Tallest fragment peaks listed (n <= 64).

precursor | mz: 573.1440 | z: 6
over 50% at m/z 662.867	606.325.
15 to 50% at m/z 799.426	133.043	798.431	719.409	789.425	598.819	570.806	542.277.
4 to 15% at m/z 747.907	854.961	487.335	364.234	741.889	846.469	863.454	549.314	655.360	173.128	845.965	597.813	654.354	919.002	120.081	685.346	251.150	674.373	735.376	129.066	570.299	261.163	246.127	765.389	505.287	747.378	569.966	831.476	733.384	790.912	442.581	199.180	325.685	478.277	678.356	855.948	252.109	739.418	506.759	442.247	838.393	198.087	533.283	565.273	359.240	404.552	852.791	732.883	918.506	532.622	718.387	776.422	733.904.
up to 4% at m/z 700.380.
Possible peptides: {"ILHNAESLELRAFTLQC[Carbamidomethyl]LLAMNRHDLARK": "very strong"}
PTMs: carbamidomethylation on C17
Monoisotopic mass: 3432.8235 Da
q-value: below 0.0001
Precursor neutral mass: 3432.820 Da
Annotated peaks: Imm-F (120.081), Imm-C(cam) (133.043), a2 (199.180), internal LH (251.150), internal HN (252.109), b3 (364.234), y10^3+ (404.552), y11^3+ (442.247), y11^3+ iso1 (442.581), b4 (478.277), y4 (487.335), y8^2+ (505.287), b14^3+ (532.622), y13^3+ (533.283), b5 (549.314), y9^2+ (570.806), y10-NH3^2+ (597.813), y10^2+ (606.325), y11-NH3^2+ (654.354), y11^2+ (662.867), b12^2+ (674.373), b6 (678.356), y12^2+ (719.409), y6 (739.418), b7-H2O (747.378), b13^2+ (747.907), b7 (765.389), b14-H2O^2+ (789.425), y13-NH3^2+ (790.912), b14^2+ (798.431), y13^2+ (799.426), b15-H2O^2+ (845.965), b15-H2O^2+ iso1 (846.469), y21^3+ (852.791), y14^2+ (863.454), b16^2+ (919.002)

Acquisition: Sample organism: Trichoplusia ni. Sample conditions: strain: High Five cells; material: purified recombinant human UBR4/KCMF1/CALM1 complex with copurified insect proteins; extract: HisTrap affinity and size-exclusion purification. The protein sample was treated with trypsin for digestion. Mass spectrometer Orbitrap Exploris 480, fragmentation HCD.